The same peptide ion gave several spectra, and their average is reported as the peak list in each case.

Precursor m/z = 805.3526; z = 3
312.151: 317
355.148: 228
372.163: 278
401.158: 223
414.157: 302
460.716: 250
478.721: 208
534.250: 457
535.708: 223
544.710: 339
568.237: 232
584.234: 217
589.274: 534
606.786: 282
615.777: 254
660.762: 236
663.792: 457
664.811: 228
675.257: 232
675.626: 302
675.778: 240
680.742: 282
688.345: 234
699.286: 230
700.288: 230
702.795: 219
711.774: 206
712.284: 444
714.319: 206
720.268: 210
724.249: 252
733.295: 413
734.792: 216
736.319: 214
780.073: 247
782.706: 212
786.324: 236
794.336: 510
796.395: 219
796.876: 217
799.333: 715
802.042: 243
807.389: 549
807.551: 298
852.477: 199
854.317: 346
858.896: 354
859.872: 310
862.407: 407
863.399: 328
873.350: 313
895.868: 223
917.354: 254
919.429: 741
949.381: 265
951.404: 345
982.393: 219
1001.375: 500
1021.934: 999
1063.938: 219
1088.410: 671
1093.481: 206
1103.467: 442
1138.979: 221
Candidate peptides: {"HAYPNDSSESPYFGSSVHYGGR": "90%"}
Calculated monoisotopic mass: 2413.0360 Da
Bond coverage: 9 of 21
Assigned peaks:
589.274 → y5
688.345 → y6
862.407 → y8
919.429 → y9
1021.934 → y19 2+
1103.467 → y20 2+
1138.979 → y21 2+
372.163 → b3
1001.375 → b9
1088.410 → b10
544.710 → b10 2+
535.708 → b10-H2O 2+
584.234 → b11-H2O 2+
799.333 → parent-H2O 3+
401.158 → internal-SESP
414.157 → internal-PNDS
863.399 → y8 iso1

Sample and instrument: Derived from Zea mays. Precursor fragmentation: CID.